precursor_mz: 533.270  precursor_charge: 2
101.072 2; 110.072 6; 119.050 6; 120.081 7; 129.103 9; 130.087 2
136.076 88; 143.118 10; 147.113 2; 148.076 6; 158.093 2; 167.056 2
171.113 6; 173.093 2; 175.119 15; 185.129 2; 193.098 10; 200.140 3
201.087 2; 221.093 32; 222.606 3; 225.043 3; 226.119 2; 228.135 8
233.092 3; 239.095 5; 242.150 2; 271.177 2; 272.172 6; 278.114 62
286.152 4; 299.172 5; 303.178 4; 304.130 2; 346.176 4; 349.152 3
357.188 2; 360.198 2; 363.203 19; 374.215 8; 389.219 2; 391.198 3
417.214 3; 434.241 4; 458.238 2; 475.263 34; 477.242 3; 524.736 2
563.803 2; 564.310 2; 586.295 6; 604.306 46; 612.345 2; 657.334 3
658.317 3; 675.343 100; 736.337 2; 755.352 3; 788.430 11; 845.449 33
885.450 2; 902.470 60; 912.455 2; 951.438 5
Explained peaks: y1 +R (175.12) | y2 +Q (303.18) | y3 +A (374.22) | y4 +T (475.26) | y5 +E (604.31) | y6 +A (675.34) | y7 +L (788.43) | y8 +G (845.45) | y9 +G (902.47) | b2 +YG (221.09) | b3 +G (278.11) | b4 +L (391.20) | y1-NH3 (158.09) | y2-NH3 (286.15) | y3-NH3 (357.19) | y4-NH3 (458.24) | y5-H2O (586.30) | y6-H2O (657.33) | y6-NH3 (658.32) | y9-NH3 (885.45) | a2 (193.10) | a4 (363.20) | int GL-CO (143.12) | int GL (171.11) | int TA (173.09) | int LA (185.13) | int AE (201.09) | int GGL (228.14) | int GLA (242.15) | int GGLA (299.17) | immonium Q (101.07) | immonium Y (136.08)
Peptide: YGGLAETAQR
Confidence in the match: firm, 99%
Molecular formula: C45H72N14O16
Share of listed intensity explained: 85%
Cleavages seen: 9 of 9
From protein: Malonyl-CoA decarboxylase, mitochondrial (MLYCD, O95822)
Species: Homo sapiens
Residues whose order the peaks leave open: none

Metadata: The sample comes from Homo sapiens. Conditions of this sample: material: bladder tissue; method: LC-MS/MS, Q Exactive HF. Fragmentation technique: HCD.